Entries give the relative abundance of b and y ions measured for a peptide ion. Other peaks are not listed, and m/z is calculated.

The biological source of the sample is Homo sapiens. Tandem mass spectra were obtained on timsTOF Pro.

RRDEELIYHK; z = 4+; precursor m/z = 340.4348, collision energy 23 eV
214.622(36) b3++, 279.143(33) b4++, 284.172(100) y2, 313.210(15) b2, 343.664(42) b5++, 400.206(20) b6++, 447.235(14) y3, 557.279(29) b4, 560.319(37) y4, 799.406(25) b6
912.490(15) b7

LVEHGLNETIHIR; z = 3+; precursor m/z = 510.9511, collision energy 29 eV
288.203(77) y2, 342.202(50) b3, 425.262(94) y3, 441.743(64) y7++, 446.730(88) b8++, 479.261(28) b4, 497.254(30) b9++, 498.285(59) y8++, 536.283(67) b5, 538.346(64) y4
595.325(67) y10++, 622.325(51) b11++, 639.394(84) y5, 649.367(30) b6, 659.847(90) y11++, 709.381(43) y12++, 763.410(17) b7, 768.436(100) y6, 882.479(76) y7, 892.452(85) b8
993.500(27) b9, 995.563(57) y8, 1052.585(71) y9

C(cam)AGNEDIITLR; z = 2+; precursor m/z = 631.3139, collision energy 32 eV
232.075(29) b2, 288.203(69) y2, 289.096(10) b3, 389.251(60) y3, 403.139(16) b4, 502.335(100) y4, 532.182(25) b5, 615.419(19) y5, 647.209(25) b6, 730.446(36) y6
760.293(16) b7, 859.488(36) y7, 973.531(38) y8, 974.425(21) b9, 1030.553(73) y9, 1101.590(27) y10

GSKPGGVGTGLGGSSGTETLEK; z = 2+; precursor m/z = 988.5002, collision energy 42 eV
370.208(100) b4, 389.239(89) y3, 490.287(98) y4, 583.320(18) b7, 619.330(67) y5, 640.341(20) b8, 720.377(18) y6, 741.389(39) b9, 864.431(82) y8, 1235.611(20) y13

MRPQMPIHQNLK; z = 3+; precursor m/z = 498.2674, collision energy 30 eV
288.149(12) b2, 320.182(21) y5++, 374.240(19) y3, 385.202(8) b3, 427.722(7) b7++, 490.771(18) y8++, 496.252(11) b8++, 502.298(24) y4, 513.260(100) b4, 554.800(27) y9++
560.281(19) b9++, 617.303(21) b10++, 639.357(25) y5, 644.301(59) b5, 673.845(12) b11++, 741.353(8) b6, 752.441(7) y6, 849.494(15) y7, 854.438(20) b7, 980.535(18) y8
991.496(7) b8

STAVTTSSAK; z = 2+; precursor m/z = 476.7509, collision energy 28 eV
218.150(30) y2, 260.124(49) b3, 392.214(23) y4, 493.262(48) y5, 561.288(26) b6, 594.309(100) y6, 693.378(87) y7, 764.415(61) y8, 865.463(8) y9

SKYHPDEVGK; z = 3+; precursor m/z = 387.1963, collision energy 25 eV
204.134(21) y2, 303.203(59) y3, 322.666(50) y6++, 379.198(37) b3, 391.196(32) y7++, 429.193(66) b7++, 432.245(24) y4, 516.257(100) b4, 536.775(48) y9++, 547.272(60) y5
644.325(84) y6, 781.384(24) y7, 857.379(56) b7

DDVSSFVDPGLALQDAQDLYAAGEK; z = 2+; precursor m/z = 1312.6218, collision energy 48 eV
333.177(100) y3, 404.214(45) y4, 475.251(67) y5, 504.194(51) b5, 638.314(59) y6, 651.262(79) b6, 750.330(45) b7, 751.398(30) y7, 865.357(79) b8, 866.425(10) y8
994.484(67) y9, 1132.516(39) b11, 1180.548(28) y11, 1203.553(24) b12, 1308.607(11) y12, 1421.691(14) y13, 1605.812(25) y15

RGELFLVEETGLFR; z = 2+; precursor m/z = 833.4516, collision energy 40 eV
343.172(100) b3, 435.271(45) y3, 456.257(18) b4, 492.293(20) y4, 593.341(58) y5, 603.325(18) b5, 716.409(19) b6, 722.383(58) y6, 815.477(24) b7, 944.520(39) b8
1063.578(18) y9, 1073.563(17) b9, 1174.610(27) b10, 1323.731(16) y11

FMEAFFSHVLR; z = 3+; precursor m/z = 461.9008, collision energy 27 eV
288.203(14) y2, 379.719(57) y6++, 387.271(34) y3, 453.253(6) y7++, 488.772(57) y8++, 524.330(36) y4, 611.362(100) y5, 758.431(44) y6, 905.499(31) y7, 976.536(12) y8
1105.579(6) y9

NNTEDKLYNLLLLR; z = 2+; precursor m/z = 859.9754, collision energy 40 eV
288.203(63) y2, 330.141(96) b3, 401.287(71) y3, 459.183(100) b4, 514.371(12) y4, 574.210(25) b5, 627.455(12) y5, 702.305(57) b6, 741.498(12) y6, 815.389(42) b7
904.561(56) y7, 978.453(75) b8, 1017.646(42) y8, 1092.496(13) b9, 1145.740(30) y9, 1260.767(30) y10, 1389.810(61) y11

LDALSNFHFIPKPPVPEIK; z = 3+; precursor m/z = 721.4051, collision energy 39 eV
229.118(33) b2, 260.197(37) y2, 300.155(54) b3, 390.237(46) y7++, 413.239(46) b4, 486.292(100) y4, 500.271(12) b5, 502.811(29) y9++, 559.353(27) y10++, 585.361(26) y5
614.314(14) b6, 682.413(23) y6, 701.416(24) y12++, 761.383(22) b7, 779.466(61) y7, 831.972(25) y14++, 875.488(32) y15++, 898.442(28) b8, 907.561(16) y8, 932.030(20) y16++
952.009(5) b17++, 967.549(38) y17++, 1004.614(11) y9, 1025.062(25) y18++, 1045.510(11) b9, 1117.698(13) y10, 1158.594(29) b10, 1401.825(22) y12

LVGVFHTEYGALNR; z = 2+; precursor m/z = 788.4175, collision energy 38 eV
213.160(100) b2, 270.181(85) b3, 369.250(43) b4, 402.246(21) y3, 473.283(20) y4, 516.318(9) b5, 530.305(62) y5, 653.377(62) b6, 693.368(20) y6, 754.425(30) b7
822.410(43) y7, 883.467(42) b8, 923.458(38) y8, 1046.531(33) b9, 1060.517(39) y9, 1103.552(25) b10, 1174.589(16) b11, 1207.585(34) y10, 1363.675(19) y12

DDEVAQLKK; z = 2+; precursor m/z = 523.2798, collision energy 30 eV
231.061(9) b2, 275.208(20) y2, 360.104(46) b3, 388.292(18) y3, 459.172(15) b4, 516.350(8) y4, 530.209(18) b5, 587.388(100) y5, 658.268(8) b6, 686.456(37) y6
771.352(9) b7, 815.499(17) y7, 899.447(4) b8, 930.525(7) y8